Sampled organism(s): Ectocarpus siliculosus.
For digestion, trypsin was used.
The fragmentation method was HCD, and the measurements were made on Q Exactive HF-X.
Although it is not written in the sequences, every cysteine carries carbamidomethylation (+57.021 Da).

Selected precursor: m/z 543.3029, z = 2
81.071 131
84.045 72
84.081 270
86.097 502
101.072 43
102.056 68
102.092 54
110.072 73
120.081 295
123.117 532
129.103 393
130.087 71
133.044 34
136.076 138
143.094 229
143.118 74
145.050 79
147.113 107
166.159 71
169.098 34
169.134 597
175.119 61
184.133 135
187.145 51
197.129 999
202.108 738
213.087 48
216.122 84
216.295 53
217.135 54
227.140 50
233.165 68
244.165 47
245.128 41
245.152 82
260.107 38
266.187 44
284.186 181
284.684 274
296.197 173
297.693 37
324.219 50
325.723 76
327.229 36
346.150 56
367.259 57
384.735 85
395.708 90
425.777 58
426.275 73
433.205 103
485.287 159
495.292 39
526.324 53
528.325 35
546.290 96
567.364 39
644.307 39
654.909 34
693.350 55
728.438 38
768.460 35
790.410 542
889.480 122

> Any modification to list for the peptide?
None to report.

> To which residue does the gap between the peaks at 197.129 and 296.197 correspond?
The match is valine (V): gap 99.068, residue mass 99.068.

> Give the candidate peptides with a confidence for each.
PVVPFLGGGDK, 0.99

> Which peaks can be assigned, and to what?
147.113 is y1; 433.205 is y5; 546.290 is y6; 790.410 is y8; 395.708 is y8^2; 889.480 is y9; 197.129 is b2; 296.197 is b3; 129.103 is y1-H2O; 130.087 is y1-NH3; 169.134 is a2; 217.135 is internal PF-CO; 245.128 is internal PF; 84.081 is imm(K-NH3); 86.097 is imm(L/I); 120.081 is imm(F)

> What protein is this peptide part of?
Photosystem II 12 kDa extrinsic protein (PSB, D7G9E0), residues 70 to 80.

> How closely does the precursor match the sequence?
Calculated m/z 543.3031 implies an error of -0.4 ppm.

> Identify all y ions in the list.
y1, y5, y6, y8 and y9.